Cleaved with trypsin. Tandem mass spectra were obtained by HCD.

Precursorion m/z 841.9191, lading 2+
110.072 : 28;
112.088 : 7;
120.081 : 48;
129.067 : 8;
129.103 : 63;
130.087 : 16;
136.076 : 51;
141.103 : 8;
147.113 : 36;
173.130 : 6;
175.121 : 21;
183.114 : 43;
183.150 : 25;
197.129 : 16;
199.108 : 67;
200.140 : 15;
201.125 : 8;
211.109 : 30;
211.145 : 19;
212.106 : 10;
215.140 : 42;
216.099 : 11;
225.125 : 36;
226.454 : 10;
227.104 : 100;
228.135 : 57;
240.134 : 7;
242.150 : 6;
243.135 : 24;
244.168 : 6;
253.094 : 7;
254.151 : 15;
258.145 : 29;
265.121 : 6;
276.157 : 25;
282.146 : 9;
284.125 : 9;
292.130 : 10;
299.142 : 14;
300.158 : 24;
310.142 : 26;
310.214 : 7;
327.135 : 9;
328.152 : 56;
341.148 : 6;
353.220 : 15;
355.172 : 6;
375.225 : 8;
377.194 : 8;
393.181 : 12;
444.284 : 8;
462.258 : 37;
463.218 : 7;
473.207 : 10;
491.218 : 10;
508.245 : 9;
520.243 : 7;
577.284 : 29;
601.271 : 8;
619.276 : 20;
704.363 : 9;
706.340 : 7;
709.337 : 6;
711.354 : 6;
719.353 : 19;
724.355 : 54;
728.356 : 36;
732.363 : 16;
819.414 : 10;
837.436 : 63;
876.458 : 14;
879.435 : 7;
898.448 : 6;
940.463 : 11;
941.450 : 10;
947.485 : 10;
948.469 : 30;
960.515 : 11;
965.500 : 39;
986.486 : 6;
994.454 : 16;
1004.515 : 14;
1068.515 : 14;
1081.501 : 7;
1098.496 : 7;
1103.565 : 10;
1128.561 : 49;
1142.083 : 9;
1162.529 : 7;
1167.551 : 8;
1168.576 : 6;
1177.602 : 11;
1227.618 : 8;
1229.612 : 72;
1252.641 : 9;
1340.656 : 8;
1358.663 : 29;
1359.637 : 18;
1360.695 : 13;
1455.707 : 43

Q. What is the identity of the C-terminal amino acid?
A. The residue is lysine (K).

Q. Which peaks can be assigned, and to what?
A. F immonium at 120.081, y1-H2O at 129.103, y1-NH3 at 130.087, Y immonium at 136.076, y1 at 147.113, internal-PE-CO at 199.108, a2 at 200.140, b2-NH3 at 211.109, internal-NP at 212.106, internal-PE at 227.104, b2 at 228.135, internal-QL at 242.150, y2-H2O at 258.145, internal-TY at 265.121, y2 at 276.157, internal-YQ at 292.130, internal-PET-H2O at 310.142, internal-PET at 328.152, internal-NPE at 341.148, y3 at 375.225, internal-TYQ at 393.181, y4 at 462.258, internal-LFDS at 463.218, internal-PETY at 491.218, y5 at 577.284, internal-PETYQ at 619.276, y6-H2O at 706.340, y12-H2O 2+ at 719.353, y6 at 724.355, y12 2+ at 728.356, internal-PETYQL at 732.363, y7 at 837.436, y8-H2O at 947.485, y8-NH3 at 948.469, y8 at 965.500, y9 at 1128.561, y10 at 1229.612, y11 at 1358.663, y12 at 1455.707

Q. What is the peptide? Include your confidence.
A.
1) LNPETYQLFDSVEK - 99%